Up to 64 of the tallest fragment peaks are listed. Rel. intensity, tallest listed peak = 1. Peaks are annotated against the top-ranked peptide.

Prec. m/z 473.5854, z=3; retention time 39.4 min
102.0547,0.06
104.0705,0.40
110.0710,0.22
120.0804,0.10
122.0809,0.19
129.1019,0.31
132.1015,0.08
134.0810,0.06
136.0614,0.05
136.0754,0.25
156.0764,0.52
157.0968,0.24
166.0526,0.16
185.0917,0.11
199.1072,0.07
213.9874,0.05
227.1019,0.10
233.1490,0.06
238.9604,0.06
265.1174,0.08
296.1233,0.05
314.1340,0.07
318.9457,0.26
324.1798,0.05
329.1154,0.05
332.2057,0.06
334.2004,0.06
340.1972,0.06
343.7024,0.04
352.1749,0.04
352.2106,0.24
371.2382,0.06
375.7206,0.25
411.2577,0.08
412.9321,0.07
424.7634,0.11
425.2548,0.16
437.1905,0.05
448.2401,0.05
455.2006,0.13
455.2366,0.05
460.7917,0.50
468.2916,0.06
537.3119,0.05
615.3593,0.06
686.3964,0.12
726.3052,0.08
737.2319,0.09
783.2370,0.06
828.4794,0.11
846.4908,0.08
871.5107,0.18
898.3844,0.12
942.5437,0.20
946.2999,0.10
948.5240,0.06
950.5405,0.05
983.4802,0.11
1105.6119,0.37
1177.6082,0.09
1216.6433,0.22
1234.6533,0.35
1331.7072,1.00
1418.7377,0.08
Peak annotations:
| m/z | ion |
|---|---|
| 102.0547 | imm E |
| 110.0710 | imm H |
| 120.0804 | imm F |
| 136.0754 | imm Y |
| 156.0764 | y1 |
| 157.0968 | a2 |
| 185.0917 | b2 |
| 199.1072 | internal-PE-CO |
| 227.1019 | internal-PE |
| 296.1233 | b3-H2O |
| 314.1340 | b3 |
| 340.1972 | y3 |
| 343.7024 | y6 2+ |
| 468.2916 | y4 |
| 615.3593 | y5 |
| 686.3964 | y6 |
| 871.5107 | y8 |
| 942.5437 | y9 |
| 1105.6119 | y10 |
| 1216.6433 | y11-H2O |
| 1234.6533 | y11 |
| 1331.7072 | y12 |
| 1418.7377 | precursor |
Candidate peptides: {"SPEYAGKAFKALH": "99%"}
Mods: none
Elemental formula: C66H99N17O18
Precursor mass error: -0.7 ppm
Matched intensity: 49%
Backbone bonds with an ion: 10 of 12
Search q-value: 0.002
Source protein: Inner nuclear membrane protein Man1 (LEMD3, Q9Y2U8)
Protein's organism: Homo sapiens
Stretches of unproven order: G6-K7, A11-L12

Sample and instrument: The study's record names Homo sapiens and Human immunodeficiency virus 1. Sample conditions: strain: CD4.221-C*12:02; material: B lymphoblastoid cells; treatment: HIV-1 NL4-3 infection; genotype: virus wild type; time: 3 days post infection; extract: HLA class I peptides (W6/32 immunoprecipitation); fraction: even fraction pool. Undigested sample; no protease applied. Run on Q Exactive HF.